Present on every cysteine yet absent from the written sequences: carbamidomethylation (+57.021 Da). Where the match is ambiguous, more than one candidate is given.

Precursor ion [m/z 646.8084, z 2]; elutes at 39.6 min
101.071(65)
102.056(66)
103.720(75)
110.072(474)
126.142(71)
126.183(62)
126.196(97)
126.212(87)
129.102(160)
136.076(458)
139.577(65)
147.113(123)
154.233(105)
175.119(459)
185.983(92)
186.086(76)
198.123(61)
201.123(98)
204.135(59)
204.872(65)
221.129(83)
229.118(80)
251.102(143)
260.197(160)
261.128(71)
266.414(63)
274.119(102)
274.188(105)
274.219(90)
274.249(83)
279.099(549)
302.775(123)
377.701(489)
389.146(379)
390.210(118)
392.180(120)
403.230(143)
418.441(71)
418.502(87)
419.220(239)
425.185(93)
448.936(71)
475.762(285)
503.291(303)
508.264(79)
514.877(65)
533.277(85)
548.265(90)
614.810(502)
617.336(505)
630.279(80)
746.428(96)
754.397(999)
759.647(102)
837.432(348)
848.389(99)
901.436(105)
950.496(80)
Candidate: YDLM[Oxidation]HNINTR
Match confidence: 0.99
Modifications: oxidation on M4 | Theoretical neutral mass: 1291.5979 Da | Cleavages seen: 7 of 9 | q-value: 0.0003
Annotated peaks: 754.397 [y6]; 279.099 [b2]; 617.336 [y5]; 614.810 [parent-CH4SO^2]; 377.701 [y6^2]; 110.072 [imm. H]; 175.119 [y1]; 136.076 [imm. Y]; 837.432 [y7-CH4SO]; 503.291 [y4]; 251.102 [a2]; 392.180 [b3]; 390.210 [y3]; 901.436 [y7]; 201.123 [DL-CO internal]; 229.118 [DL internal]; 261.128 [LM[Oxidation] internal]

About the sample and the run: Species sampled: Drosophila melanogaster. Sample details: material: flight muscle. The enzyme used for digestion was trypsin. Measured on Q Exactive HF (HCD).